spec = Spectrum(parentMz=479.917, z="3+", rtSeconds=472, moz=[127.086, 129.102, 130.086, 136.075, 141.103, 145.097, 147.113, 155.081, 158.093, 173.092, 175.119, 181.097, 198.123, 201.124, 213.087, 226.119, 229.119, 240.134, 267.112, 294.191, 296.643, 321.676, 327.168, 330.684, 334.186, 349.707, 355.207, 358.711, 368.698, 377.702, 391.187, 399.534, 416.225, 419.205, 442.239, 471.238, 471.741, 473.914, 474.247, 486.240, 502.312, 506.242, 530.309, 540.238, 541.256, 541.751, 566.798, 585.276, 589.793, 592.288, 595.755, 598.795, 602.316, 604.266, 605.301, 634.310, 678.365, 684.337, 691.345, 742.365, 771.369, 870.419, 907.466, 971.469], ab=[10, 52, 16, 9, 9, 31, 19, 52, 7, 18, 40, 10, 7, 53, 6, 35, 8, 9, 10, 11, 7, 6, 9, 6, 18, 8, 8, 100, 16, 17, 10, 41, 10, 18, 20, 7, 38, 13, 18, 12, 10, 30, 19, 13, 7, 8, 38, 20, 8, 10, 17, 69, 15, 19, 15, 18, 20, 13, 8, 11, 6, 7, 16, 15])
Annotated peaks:
175.119	y1
391.187	y3
585.276	y5
684.337	y6
771.369	y7
530.309	b4
334.186	b5 2+
377.702	b6 2+
158.093	y1-NH3
368.698	b6-H2O 2+
502.312	a4
473.914	prec-H2O 3+
474.247	prec-NH3 3+
136.075	imm. Y
Proposed sequence: RPYLHSVGHSER (99%)
PTMs: none
Elemental formula: C62H96N22O18
Calculated mass: 1436.7273 Da
Matched intensity: 18%
Bond coverage: 6 of 11
Observed mass: 1436.729 Da
Order not fixed by the main ion series: R1-L4, G8-H9, S10-E11
Another precursor seems to contribute: ATAPQTQHVSPM[+15.9949]R, charge 3, m/z 480.57; its peaks: b2 173.092, y3 419.205, y5 605.301, y6 742.365, y7 870.419, y8 971.469

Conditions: Protein digestion was performed with trypsin. Instrument used: Q Exactive HF. Fragmentation used: HCD.